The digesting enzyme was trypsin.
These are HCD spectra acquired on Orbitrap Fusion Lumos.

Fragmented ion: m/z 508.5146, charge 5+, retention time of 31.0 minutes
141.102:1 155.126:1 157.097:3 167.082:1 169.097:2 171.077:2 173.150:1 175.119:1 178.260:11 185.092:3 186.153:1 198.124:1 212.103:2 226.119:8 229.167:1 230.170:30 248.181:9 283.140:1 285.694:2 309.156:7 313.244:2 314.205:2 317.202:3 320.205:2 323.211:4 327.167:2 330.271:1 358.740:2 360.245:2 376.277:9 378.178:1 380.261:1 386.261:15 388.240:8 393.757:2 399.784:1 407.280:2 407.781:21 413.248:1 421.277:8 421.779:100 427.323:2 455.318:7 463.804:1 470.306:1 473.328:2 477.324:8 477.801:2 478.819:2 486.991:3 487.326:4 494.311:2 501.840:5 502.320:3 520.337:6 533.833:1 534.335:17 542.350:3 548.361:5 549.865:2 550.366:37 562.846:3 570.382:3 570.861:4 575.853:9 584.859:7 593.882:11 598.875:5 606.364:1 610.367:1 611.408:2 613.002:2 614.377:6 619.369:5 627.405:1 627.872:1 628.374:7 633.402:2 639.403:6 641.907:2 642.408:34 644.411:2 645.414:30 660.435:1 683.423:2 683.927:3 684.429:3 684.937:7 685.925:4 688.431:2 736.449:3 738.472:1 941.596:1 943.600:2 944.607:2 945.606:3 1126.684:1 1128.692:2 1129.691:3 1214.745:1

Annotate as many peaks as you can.
376.277 y1; 477.324 y2; 548.361 y3; 645.414 y4; 323.211 y4²⁺; 501.840 y5²⁺; 550.366 y6²⁺; 593.882 y7²⁺; 642.408 y8²⁺; 685.925 y9²⁺; 736.449 y10²⁺; 317.202 b1; 388.240 b2; 421.779 b4²⁺; 470.306 b5²⁺; 534.335 b6²⁺; 584.859 b7²⁺; 628.374 b8²⁺; 627.405 y4-H2O; 314.205 y4-H2O²⁺; 633.402 y8-H2O²⁺; 575.853 b7-H2O²⁺; 619.369 b8-H2O²⁺; 360.245 a2; 141.102 int(AP-CO); 157.097 int(SP-CO); 167.082 int(SP-H2O); 169.097 int(AP); 185.092 int(SP); 198.124 int(PQ-CO); 226.119 int(PQ); 309.156 int(PQT-H2O); 327.167 int(PQT); 427.323 int(PK[TMT6plex]-CO); 455.318 int(PK[TMT6plex]); 542.350 int(SPK[TMT6plex]); 639.403 int(PSPK[TMT6plex]); 684.429 int(K[TMT6plex]PQT); 230.170 tag ion

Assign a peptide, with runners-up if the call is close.
[TMT6plex]-SAPK[TMT6plex]PQTSPSPK[TMT6plex]PATK[TMT6plex], very strong

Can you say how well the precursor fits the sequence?
Error in ppm: +0.5 (calculated m/z 508.5143).

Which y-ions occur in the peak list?
y1, y2, y3, y4, y5, y6, y7, y8, y9 and y10.

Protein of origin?
Adenylyl cyclase-associated protein (Cap1, G3HN88), residues 300 to 315.